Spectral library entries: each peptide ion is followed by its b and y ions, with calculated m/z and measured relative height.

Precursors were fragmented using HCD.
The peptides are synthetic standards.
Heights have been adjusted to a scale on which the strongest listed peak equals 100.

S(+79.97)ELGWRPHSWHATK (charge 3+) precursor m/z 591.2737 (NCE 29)
mz: 147.113 | rel: 7.0 | id: y(1)+
mz: 248.160 | rel: 8.0 | id: y(2)+
mz: 297.048 | rel: 5.0 | id: b(2)+
mz: 319.198 | rel: 4.0 | id: y(3)+
mz: 410.132 | rel: 3.0 | id: b(3)+
mz: 456.257 | rel: 2.0 | id: y(4)+
mz: 482.243 | rel: 2.0 | id: y(8)++
mz: 560.294 | rel: 6.0 | id: y(9)++
mz: 642.336 | rel: 4.0 | id: y(5)+
mz: 653.334 | rel: 14.0 | id: y(10)++
mz: 681.844 | rel: 100.0 | id: y(11)++
mz: 729.368 | rel: 7.0 | id: y(6)+
mz: 738.386 | rel: 46.0 | id: y(12)++
mz: 802.908 | rel: 6.0 | id: y(13)++
mz: 866.427 | rel: 2.0 | id: y(7)+
mz: 963.480 | rel: 3.0 | id: y(8)+

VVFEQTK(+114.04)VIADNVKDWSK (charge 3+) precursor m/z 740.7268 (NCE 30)
mz: 147.113 | rel: 18.0 | id: y(1)+
mz: 199.144 | rel: 63.0 | id: b(2)+
mz: 234.145 | rel: 17.0 | id: y(2)+
mz: 346.213 | rel: 12.0 | id: b(3)+
mz: 420.224 | rel: 21.0 | id: y(3)+
mz: 535.251 | rel: 19.0 | id: y(4)+
mz: 588.306 | rel: 16.0 | id: y(10)++
mz: 603.314 | rel: 9.0 | id: b(5)+
mz: 663.346 | rel: 28.0 | id: y(5)+
mz: 758.910 | rel: 13.0 | id: y(12)++
mz: 809.433 | rel: 29.0 | id: y(13)++
mz: 873.463 | rel: 36.0 | id: y(14)++
mz: 876.457 | rel: 17.0 | id: y(7)+
mz: 937.984 | rel: 23.0 | id: y(15)++
mz: 991.484 | rel: 24.0 | id: y(8)+
mz: 1011.518 | rel: 100.0 | id: y(16)++
mz: 1062.521 | rel: 49.0 | id: y(9)+
mz: 1175.605 | rel: 33.0 | id: y(10)+
mz: 1274.674 | rel: 24.0 | id: y(11)+

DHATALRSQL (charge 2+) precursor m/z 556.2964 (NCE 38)
mz: 132.102 | rel: 1.0 | id: y(1)+
mz: 253.093 | rel: 100.0 | id: b(2)+
mz: 324.130 | rel: 19.0 | id: b(3)+
mz: 425.178 | rel: 2.0 | id: b(4)+
mz: 490.749 | rel: 1.0 | id: b(9)++
mz: 496.215 | rel: 2.0 | id: b(5)+
mz: 498.783 | rel: 4.0 | id: y(9)++
mz: 503.294 | rel: 4.0 | id: y(4)+
mz: 616.378 | rel: 6.0 | id: y(5)+
mz: 687.415 | rel: 12.0 | id: y(6)+
mz: 788.462 | rel: 35.0 | id: y(7)+
mz: 859.500 | rel: 49.0 | id: y(8)+

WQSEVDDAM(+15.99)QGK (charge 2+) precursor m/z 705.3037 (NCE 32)
mz: 147.113 | rel: 5.0 | id: y(1)+
mz: 204.134 | rel: 15.0 | id: y(2)+
mz: 315.145 | rel: 54.0 | id: b(2)+
mz: 332.193 | rel: 22.0 | id: y(3)+
mz: 402.177 | rel: 9.0 | id: b(3)+
mz: 479.228 | rel: 21.0 | id: y(4)+
mz: 531.220 | rel: 3.0 | id: b(4)+
mz: 550.265 | rel: 31.0 | id: y(5)+
mz: 612.264 | rel: 3.0 | id: y(11)++
mz: 665.292 | rel: 30.0 | id: y(6)+
mz: 780.319 | rel: 48.0 | id: y(7)+
mz: 879.388 | rel: 31.0 | id: y(8)+
mz: 931.379 | rel: 1.0 | id: b(8)+
mz: 1008.430 | rel: 18.0 | id: y(9)+
mz: 1095.462 | rel: 100.0 | id: y(10)+
mz: 1206.473 | rel: 27.0 | id: b(10)+
mz: 1223.521 | rel: 6.0 | id: y(11)+

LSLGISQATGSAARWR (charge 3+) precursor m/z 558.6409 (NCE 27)
mz: 201.123 | rel: 14.0 | id: b(2)+
mz: 371.229 | rel: 6.0 | id: b(4)+
mz: 452.741 | rel: 2.0 | id: y(8)++
mz: 484.313 | rel: 1.0 | id: b(5)+
mz: 488.260 | rel: 5.0 | id: y(9)++
mz: 552.289 | rel: 9.0 | id: y(10)++
mz: 595.805 | rel: 68.0 | id: y(11)++
mz: 652.347 | rel: 20.0 | id: y(12)++
mz: 680.858 | rel: 100.0 | id: y(13)++
mz: 737.400 | rel: 59.0 | id: y(14)++
mz: 780.916 | rel: 45.0 | id: y(15)++

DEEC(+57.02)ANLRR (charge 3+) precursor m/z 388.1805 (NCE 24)
mz: 175.119 | rel: 3.0 | id: y(1)+
mz: 245.077 | rel: 11.0 | id: b(2)+
mz: 279.677 | rel: 4.0 | id: y(4)++
mz: 315.196 | rel: 12.0 | id: y(5)++
mz: 395.211 | rel: 38.0 | id: y(6)++
mz: 459.732 | rel: 100.0 | id: y(7)++
mz: 524.254 | rel: 8.0 | id: y(8)++

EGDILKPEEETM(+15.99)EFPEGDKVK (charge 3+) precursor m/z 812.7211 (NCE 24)
mz: 147.113 | rel: 4.8 | id: y(1)+
mz: 302.098 | rel: 9.5 | id: b(3)+
mz: 374.276 | rel: 4.8 | id: y(3)+
mz: 386.714 | rel: 19.0 | id: y(7)++
mz: 415.182 | rel: 9.5 | id: b(4)+
mz: 460.248 | rel: 14.3 | id: y(8)++
mz: 528.266 | rel: 19.0 | id: b(5)+
mz: 546.325 | rel: 9.5 | id: y(5)+
mz: 598.287 | rel: 9.5 | id: y(10)++
mz: 648.811 | rel: 14.3 | id: y(11)++
mz: 656.361 | rel: 9.5 | id: b(6)+
mz: 694.816 | rel: 9.5 | id: b(12)++
mz: 759.337 | rel: 23.8 | id: b(13)++
mz: 772.420 | rel: 100.0 | id: y(7)+
mz: 832.872 | rel: 4.8 | id: b(14)++
mz: 890.901 | rel: 23.8 | id: y(15)++
mz: 919.488 | rel: 19.0 | id: y(8)+
mz: 954.948 | rel: 19.0 | id: y(16)++
mz: 1011.499 | rel: 19.0 | id: b(9)+
mz: 1048.531 | rel: 14.3 | id: y(9)+
mz: 1140.542 | rel: 9.5 | id: b(10)+
mz: 1145.525 | rel: 4.8 | id: b(20)++
mz: 1241.590 | rel: 4.8 | id: b(11)+

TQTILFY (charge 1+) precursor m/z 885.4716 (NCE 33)
mz: 182.081 | rel: 3.9 | id: y(1)+
mz: 230.114 | rel: 100.0 | id: b(2)+
mz: 329.150 | rel: 15.6 | id: y(2)+
mz: 331.161 | rel: 90.9 | id: b(3)+
mz: 442.234 | rel: 3.9 | id: y(3)+
mz: 444.245 | rel: 35.1 | id: b(4)+
mz: 557.329 | rel: 7.8 | id: b(5)+
mz: 704.398 | rel: 6.5 | id: b(6)+

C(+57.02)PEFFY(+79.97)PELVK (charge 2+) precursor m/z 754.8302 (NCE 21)
mz: 147.113 | rel: 31.0 | id: y(1)+
mz: 246.181 | rel: 21.0 | id: y(2)+
mz: 258.091 | rel: 26.0 | id: b(2)+
mz: 359.265 | rel: 8.0 | id: y(3)+
mz: 387.133 | rel: 53.0 | id: b(3)+
mz: 488.233 | rel: 8.0 | id: y(7)++
mz: 534.202 | rel: 55.0 | id: b(4)+
mz: 561.767 | rel: 7.0 | id: y(8)++
mz: 585.361 | rel: 43.0 | id: y(5)+
mz: 626.289 | rel: 28.0 | id: y(9)++
mz: 674.815 | rel: 60.0 | id: y(10)++
mz: 681.270 | rel: 25.0 | id: b(5)+
mz: 828.390 | rel: 53.0 | id: y(6)+
mz: 924.300 | rel: 22.0 | id: b(6)+
mz: 975.459 | rel: 100.0 | id: y(7)+
mz: 1122.527 | rel: 66.0 | id: y(8)+
mz: 1150.395 | rel: 8.0 | id: b(8)+
mz: 1251.570 | rel: 8.0 | id: y(9)+
mz: 1362.548 | rel: 11.0 | id: b(10)+

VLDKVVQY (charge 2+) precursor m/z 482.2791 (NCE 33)
mz: 182.081 | rel: 75.0 | id: y(1)+
mz: 213.160 | rel: 1.0 | id: b(2)+
mz: 310.140 | rel: 13.0 | id: y(2)+
mz: 328.187 | rel: 22.0 | id: b(3)+
mz: 409.208 | rel: 5.0 | id: y(3)+
mz: 456.282 | rel: 27.0 | id: b(4)+
mz: 555.350 | rel: 100.0 | id: b(5)+
mz: 654.419 | rel: 48.0 | id: b(6)+
mz: 782.477 | rel: 14.0 | id: b(7)+

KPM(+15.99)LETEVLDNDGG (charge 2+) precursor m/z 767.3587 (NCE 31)
mz: 133.061 | rel: 6.0 | id: y(2)+
mz: 226.155 | rel: 12.0 | id: b(2)+
mz: 248.088 | rel: 14.0 | id: y(3)+
mz: 362.131 | rel: 12.0 | id: y(4)+
mz: 373.190 | rel: 4.0 | id: b(3)+
mz: 423.207 | rel: 4.0 | id: b(7)++
mz: 472.742 | rel: 5.0 | id: b(8)++
mz: 477.158 | rel: 7.0 | id: y(5)+
mz: 486.274 | rel: 5.0 | id: b(4)+
mz: 590.242 | rel: 10.0 | id: y(6)+
mz: 615.317 | rel: 13.0 | id: b(5)+
mz: 689.310 | rel: 3.0 | id: y(7)+
mz: 701.332 | rel: 10.0 | id: b(12)++
mz: 716.365 | rel: 7.0 | id: b(6)+
mz: 845.407 | rel: 70.0 | id: b(7)+
mz: 944.476 | rel: 100.0 | id: b(8)+
mz: 1057.560 | rel: 37.0 | id: b(9)+
mz: 1172.587 | rel: 22.0 | id: b(10)+
mz: 1286.630 | rel: 5.0 | id: b(11)+

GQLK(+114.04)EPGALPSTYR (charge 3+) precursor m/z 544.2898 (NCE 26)
mz: 186.087 | rel: 12.0 | id: b(2)+
mz: 299.171 | rel: 4.0 | id: b(3)+
mz: 312.161 | rel: 44.0 | id: y(5)++
mz: 368.703 | rel: 4.0 | id: y(6)++
mz: 439.230 | rel: 4.0 | id: y(3)+
mz: 448.235 | rel: 6.0 | id: b(8)++
mz: 481.259 | rel: 5.0 | id: y(9)++
mz: 504.777 | rel: 4.0 | id: b(9)++
mz: 526.262 | rel: 9.0 | id: y(4)+
mz: 541.309 | rel: 2.0 | id: b(4)+
mz: 623.315 | rel: 100.0 | id: y(5)+
mz: 666.849 | rel: 5.0 | id: y(11)++
mz: 670.352 | rel: 6.0 | id: b(5)+
mz: 723.391 | rel: 10.0 | id: y(12)++
mz: 736.399 | rel: 5.0 | id: y(6)+
mz: 807.436 | rel: 3.0 | id: y(7)+
mz: 824.426 | rel: 2.0 | id: b(7)+
mz: 864.457 | rel: 2.0 | id: y(8)+
mz: 895.463 | rel: 28.0 | id: b(8)+
mz: 961.510 | rel: 9.0 | id: y(9)+
mz: 1008.547 | rel: 14.0 | id: b(9)+
mz: 1090.553 | rel: 2.0 | id: y(10)+

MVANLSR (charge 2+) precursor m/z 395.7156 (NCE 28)
mz: 175.119 | rel: 3.0 | id: y(1)+
mz: 231.116 | rel: 15.0 | id: b(2)+
mz: 262.151 | rel: 3.0 | id: y(2)+
mz: 302.153 | rel: 2.0 | id: b(3)+
mz: 375.235 | rel: 4.0 | id: y(3)+
mz: 489.278 | rel: 12.0 | id: y(4)+
mz: 560.315 | rel: 100.0 | id: y(5)+
mz: 659.383 | rel: 24.0 | id: y(6)+